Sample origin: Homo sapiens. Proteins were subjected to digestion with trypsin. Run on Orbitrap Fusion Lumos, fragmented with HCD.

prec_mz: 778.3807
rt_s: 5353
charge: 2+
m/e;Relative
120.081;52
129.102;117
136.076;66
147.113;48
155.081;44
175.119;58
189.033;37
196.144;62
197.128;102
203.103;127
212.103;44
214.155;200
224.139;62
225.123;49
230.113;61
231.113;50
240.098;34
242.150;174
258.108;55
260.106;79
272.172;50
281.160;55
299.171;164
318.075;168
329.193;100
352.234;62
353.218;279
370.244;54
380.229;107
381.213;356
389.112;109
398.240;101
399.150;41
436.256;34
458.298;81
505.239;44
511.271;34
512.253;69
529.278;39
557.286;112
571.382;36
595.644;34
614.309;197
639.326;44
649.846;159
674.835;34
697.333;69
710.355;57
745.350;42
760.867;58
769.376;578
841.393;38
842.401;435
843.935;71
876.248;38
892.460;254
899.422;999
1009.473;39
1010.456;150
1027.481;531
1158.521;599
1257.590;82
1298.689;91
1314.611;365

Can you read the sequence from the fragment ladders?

Precursor m/z 778.3807, charge 2+, neutral mass 1554.747 Da.

Reading the y ions from the C-terminus, with water plus a proton (19.018) as the start:
y1 175.119: +156.101 = R
y2 272.172: +97.053 = P
y3 329.193: +57.021 = G
y5 557.286: +228.093 = a gap that could be D + L/I, or E + V, or M + P, or N + N
y6 614.309: +57.023 = G
y7 745.350: +131.041 = M
y8 842.401: +97.051 = P
y9 899.422: +57.021 = G
y10 1027.481: +128.059 = Q
y11 1158.521: +131.040 = M
y12 1257.590: +99.069 = V
y13 1314.611: +57.021 = G
What is left from the last y ion to MH+: 241.14 = a gap that could be L/I + Q

The b-ion series, read from the N-terminus, with a start of 1.007 (one proton):
b2 242.150: +241.143 = a gap that could be L/I + Q
b3 299.171: +57.021 = G
b4 398.240: +99.069 = V
b5 529.278: +131.038 = M

Putting the steps together: (241.143 Da)GVMQGPMG(228.093 Da)GPR. This is not a full sequence.

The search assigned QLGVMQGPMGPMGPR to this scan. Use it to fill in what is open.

Gap 241.143 -> QL (241.143)
Gap 228.093 -> PM (228.093)
Total: 1554.747 Da calculated, 1554.747 Da from the precursor.

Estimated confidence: 99%
Peak identities: 155.08 (internal GP); 175.12 (y1); 214.16 (a2); 224.14 (b2-H2O); 225.12 (b2-NH3); 242.15 (b2); 260.11 (internal MQ); 272.17 (y2); 281.16 (b3-H2O); 299.17 (b3); 329.19 (y3); 370.24 (a4); 380.23 (b4-H2O); 381.21 (b4-NH3); 398.24 (b4); 511.27 (b5-H2O); 512.25 (b5-NH3); 529.28 (b5); 557.29 (y5); 614.31 (y6); 639.33 (b6-H2O); 697.33 (b7-NH3); 745.35 (y7); 769.38 (prec-H2O++); 842.40 (y8); 899.42 (y9); 1010.46 (y10-NH3); 1027.48 (y10); 1158.52 (y11); 1257.59 (y12); 1314.61 (y13)